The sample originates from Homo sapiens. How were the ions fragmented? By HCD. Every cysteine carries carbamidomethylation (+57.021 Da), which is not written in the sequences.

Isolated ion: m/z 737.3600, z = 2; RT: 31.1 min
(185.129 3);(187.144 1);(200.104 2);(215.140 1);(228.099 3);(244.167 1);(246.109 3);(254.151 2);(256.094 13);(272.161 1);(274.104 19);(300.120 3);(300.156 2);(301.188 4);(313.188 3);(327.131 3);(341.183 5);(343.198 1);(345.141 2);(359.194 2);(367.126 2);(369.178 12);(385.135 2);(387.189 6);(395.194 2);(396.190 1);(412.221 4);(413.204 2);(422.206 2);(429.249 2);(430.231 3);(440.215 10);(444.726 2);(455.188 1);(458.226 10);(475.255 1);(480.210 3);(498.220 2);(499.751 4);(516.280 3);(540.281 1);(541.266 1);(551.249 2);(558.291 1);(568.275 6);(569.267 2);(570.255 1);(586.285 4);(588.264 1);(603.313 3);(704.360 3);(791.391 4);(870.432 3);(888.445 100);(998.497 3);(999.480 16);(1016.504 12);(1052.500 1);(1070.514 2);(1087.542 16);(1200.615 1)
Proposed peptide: DGTLAQPSTSSQGPK (high, 90%)
Mods: none
Chemical formula: C60H100N18O25
Calculated monoisotopic mass: 1472.7107 Da
Precursor error: -3.6 ppm
Share of listed intensity explained: 87%
Cleavages seen: 11 of 14
Source protein: Myosin light chain kinase 2, skeletal/cardiac muscle (MYLK2, Q9H1R3)
Position in protein: 63-77
Organism: Homo sapiens
Peaks accounted for:
244.167	y2 +PK
301.188	y3 +G
429.249	y4 +Q
516.280	y5 +S
603.313	y6 +S
704.360	y7 +T
791.391	y8 +S
888.445	y9 +P
444.726	y9²⁺
1016.504	y10 +Q
1087.542	y11 +A
1200.615	y12 +L
274.104	b3 +DGT
387.189	b4 +L
458.226	b5 +A
586.285	b6 +Q
412.221	y4-NH3
870.432	y9-H2O
998.497	y10-H2O
999.480	y10-NH3
499.751	y10-H2O²⁺
1070.514	y11-NH3
256.094	b3-H2O
369.178	b4-H2O
440.215	b5-H2O
568.275	b6-H2O
246.109	a3
359.194	a4
430.231	a5
558.291	a6
185.129	int(LA)
187.144	int(TL-CO)
200.104	int(AQ)
215.140	int(TL)
254.151	int(GTL-H2O)
272.161	int(GTL)
313.188	int(LAQ)
343.198	int(GTLA)
588.264	int(PSTSSQ)